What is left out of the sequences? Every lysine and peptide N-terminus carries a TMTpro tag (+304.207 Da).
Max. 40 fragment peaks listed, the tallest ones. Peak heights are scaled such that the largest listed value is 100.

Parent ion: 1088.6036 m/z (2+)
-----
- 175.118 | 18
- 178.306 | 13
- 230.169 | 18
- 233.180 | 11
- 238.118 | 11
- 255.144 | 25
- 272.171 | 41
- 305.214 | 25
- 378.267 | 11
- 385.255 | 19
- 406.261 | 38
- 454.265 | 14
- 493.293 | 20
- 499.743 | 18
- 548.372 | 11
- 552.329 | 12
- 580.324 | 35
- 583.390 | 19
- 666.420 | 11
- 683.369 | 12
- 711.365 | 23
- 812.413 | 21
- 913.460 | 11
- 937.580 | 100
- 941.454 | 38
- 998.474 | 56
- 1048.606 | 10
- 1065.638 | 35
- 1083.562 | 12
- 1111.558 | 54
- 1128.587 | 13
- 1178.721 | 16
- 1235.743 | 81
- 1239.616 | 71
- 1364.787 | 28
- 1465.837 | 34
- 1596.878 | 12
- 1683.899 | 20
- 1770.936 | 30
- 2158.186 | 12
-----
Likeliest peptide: TSSMTEGLQPASVVVLPR
Probability correct: 99%
Modifications: only the fixed ones | Chemical formula: C88[13C]7H163N23[15N]2O30S | Error: +1.5 ppm | Share of listed intensity explained: 89% | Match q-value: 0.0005 | Source protein: D-glutamate cyclase, mitochondrial (Dglucy, Q8BH86) | Organism: Mus musculus
Matched peaks:
937.580 → y9
1235.743 → y12
1239.616 → b9
998.474 → b7
1111.558 → b8
272.171 → y2
406.261 → b1
941.454 → b6
1065.638 → y10
580.324 → b3
1465.837 → y14
1770.936 → y17
1364.787 → y13
305.214 → intact tag
255.144 → y2-NH3
711.365 → b4
812.413 → b5
1683.899 → y16
493.293 → b2
385.255 → y3
583.390 → y5
175.118 → y1
1178.721 → y11
454.265 → int(PASVV)
683.369 → a4
1596.878 → y15
1083.562 → a8
552.329 → a3
378.267 → a1
913.460 → a6
1048.606 → y10-NH3

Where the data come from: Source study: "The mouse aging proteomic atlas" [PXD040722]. The sample originates from Mus musculus. Sample conditions: strain: C57BL/6J; genotype: wild type; mixed in run: ages 6, 15, 24 and 30 months. Digestion protease: trypsin. Instrument of acquisition: Orbitrap Fusion Lumos.